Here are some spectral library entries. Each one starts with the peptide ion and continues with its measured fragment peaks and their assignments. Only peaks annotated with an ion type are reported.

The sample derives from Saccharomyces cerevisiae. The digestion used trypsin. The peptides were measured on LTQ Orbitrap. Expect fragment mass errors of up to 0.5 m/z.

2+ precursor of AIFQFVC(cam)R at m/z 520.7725
-----
866.5; 13% b7
857.5; 9% y6 M+1
856.4; 63% y6
709.4; 29% y5
706.3; 13% b6
607.4; 13% b5
582.4; 4% y4 M+1
581.3; 55% y4
512.0; 37% parent-H2O++
460.3; 4% b4
434.3; 35% y3
428.9; 100% y6++
335.2; 23% y2
175.2; 4% y1
-----
Confidence: 99%